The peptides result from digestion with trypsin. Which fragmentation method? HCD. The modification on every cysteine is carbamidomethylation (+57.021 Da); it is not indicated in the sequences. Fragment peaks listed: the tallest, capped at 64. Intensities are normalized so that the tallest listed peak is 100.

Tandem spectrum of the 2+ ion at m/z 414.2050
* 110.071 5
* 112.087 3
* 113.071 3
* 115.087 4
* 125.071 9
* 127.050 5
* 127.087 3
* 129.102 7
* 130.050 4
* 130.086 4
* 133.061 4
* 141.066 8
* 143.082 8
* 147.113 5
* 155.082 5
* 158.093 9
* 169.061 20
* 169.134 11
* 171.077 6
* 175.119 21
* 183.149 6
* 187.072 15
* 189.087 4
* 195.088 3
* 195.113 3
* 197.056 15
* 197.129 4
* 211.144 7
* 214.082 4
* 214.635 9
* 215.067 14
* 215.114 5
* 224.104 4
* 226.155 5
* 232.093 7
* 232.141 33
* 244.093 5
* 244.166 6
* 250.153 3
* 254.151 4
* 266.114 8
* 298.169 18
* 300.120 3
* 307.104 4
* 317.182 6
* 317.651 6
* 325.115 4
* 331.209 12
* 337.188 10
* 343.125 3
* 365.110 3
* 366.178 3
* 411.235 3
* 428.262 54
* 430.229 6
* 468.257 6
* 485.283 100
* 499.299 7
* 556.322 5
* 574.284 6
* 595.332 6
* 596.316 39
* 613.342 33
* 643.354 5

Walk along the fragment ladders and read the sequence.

The 2+ precursor ion, m/z 414.2050, has neutral mass 826.395 Da.

Stepping through the y ions from the C-terminus, beginning from water plus a proton (19.018):
y1 175.119: +156.101 = R
y2 232.141: +57.022 = G
y3 331.209: +99.068 = V
y4 428.262: +97.053 = P
y5 485.283: +57.021 = G
y6 613.342: +128.059 = Q
From the final y ion to the whole peptide (MH+): 214.06 = an open gap

Series: b; read from: N-terminus; start: a proton (1.007):
b ion 215.067: +214.060 = an open gap
b ion 343.125: +128.058 = Q

Combined: [gap 214.060]QGPVGR. These steps give only the mass of each gap.

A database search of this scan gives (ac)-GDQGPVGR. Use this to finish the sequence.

(ac)-GD weighs 214.059, for the gap of 214.060.
Total: 826.393 Da calculated, 826.395 Da from the precursor.

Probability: 0.99
Assignments: 175.119 (y1), 232.141 (y2), 331.209 (y3), 428.262 (y4), 214.635 (y4++), 485.283 (y5), 613.342 (y6), 215.067 (b2), 343.125 (b3), 158.093 (y1-NH3), 215.114 (y2-NH3), 411.235 (y4-NH3), 468.257 (y5-NH3), 596.316 (y6-NH3), 197.056 (b2-H2O), 325.115 (b3-H2O), 187.072 (a2), 127.087 (internal GP-CO), 155.082 (internal GP), 169.134 (internal PV-CO), 197.129 (internal PV), 244.093 (internal DQ), 254.151 (internal GPV), 112.087 (imm. R-NH3)